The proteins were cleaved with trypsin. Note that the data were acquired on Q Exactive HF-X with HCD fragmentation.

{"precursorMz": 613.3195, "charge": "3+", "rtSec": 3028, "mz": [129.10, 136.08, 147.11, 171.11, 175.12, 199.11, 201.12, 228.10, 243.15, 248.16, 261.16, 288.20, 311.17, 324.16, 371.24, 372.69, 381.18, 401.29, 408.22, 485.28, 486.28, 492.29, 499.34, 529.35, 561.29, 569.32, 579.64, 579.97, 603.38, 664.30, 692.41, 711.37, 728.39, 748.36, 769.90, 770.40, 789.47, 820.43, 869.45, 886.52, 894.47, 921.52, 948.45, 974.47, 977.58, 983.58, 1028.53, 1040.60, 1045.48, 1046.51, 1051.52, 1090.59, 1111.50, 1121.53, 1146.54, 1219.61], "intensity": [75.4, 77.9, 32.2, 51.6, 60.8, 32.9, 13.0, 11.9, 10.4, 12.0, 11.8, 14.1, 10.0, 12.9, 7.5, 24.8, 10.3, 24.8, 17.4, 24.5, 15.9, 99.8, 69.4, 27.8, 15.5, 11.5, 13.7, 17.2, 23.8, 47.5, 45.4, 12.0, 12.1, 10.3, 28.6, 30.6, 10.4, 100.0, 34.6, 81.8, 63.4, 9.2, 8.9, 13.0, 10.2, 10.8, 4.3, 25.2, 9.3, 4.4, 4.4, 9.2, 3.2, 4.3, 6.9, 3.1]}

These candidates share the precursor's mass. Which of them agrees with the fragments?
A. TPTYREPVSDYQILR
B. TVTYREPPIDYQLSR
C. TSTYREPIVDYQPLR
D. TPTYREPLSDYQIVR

A: TPTYREPVSDYQILR.

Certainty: almost certain
Explained peaks:
- 136.08: imm(Y)
- 171.11: a2
- 175.12: y1
- 199.11: b2
- 288.20: y2
- 401.29: y3
- 529.35: y4
- 579.64: y14^3
- 579.97: y14^3+i
- 692.41: y5
- 748.36: b6
- 769.90: y12^2
- 770.40: y12^2+i
- 820.43: y13^2
- 894.47: y7
- 1090.59: y9
- 1146.54: b10